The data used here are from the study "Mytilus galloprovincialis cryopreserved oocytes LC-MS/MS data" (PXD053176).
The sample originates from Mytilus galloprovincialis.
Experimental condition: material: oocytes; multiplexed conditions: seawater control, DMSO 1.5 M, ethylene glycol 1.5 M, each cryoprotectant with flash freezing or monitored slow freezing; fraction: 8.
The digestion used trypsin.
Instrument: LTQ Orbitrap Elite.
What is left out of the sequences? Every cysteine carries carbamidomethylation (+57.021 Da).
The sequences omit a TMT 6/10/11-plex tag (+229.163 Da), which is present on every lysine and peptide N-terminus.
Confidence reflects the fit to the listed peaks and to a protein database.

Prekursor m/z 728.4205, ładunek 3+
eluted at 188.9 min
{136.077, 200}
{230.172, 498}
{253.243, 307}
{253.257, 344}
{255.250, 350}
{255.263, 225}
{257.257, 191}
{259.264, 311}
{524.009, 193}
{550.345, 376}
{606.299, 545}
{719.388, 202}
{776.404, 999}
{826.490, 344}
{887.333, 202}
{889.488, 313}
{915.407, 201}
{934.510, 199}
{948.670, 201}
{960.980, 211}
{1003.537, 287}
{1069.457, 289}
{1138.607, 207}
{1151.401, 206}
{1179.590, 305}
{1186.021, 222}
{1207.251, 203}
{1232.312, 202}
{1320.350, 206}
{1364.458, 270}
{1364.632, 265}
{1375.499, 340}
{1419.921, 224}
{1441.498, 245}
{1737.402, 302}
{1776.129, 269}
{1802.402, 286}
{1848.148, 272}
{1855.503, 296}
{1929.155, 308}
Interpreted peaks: 550.345 (y3+ +SSK), 826.490 (y5+ +YI), 606.299 (b4+), 719.388 (b5+ +L), 776.404 (b6+ +G), 889.488 (b7+ +L), 1003.537 (b8+ +N), 136.077 (immonium Y), 230.172 (tag ion)
Top candidate: GMGMLGLNQLLYISSK [very likely, 90%]
Modified residues: only the fixed ones
Calculated mass: 2182.2260 Da
Mass error: +6.3 ppm
Bond coverage: 7 of 15
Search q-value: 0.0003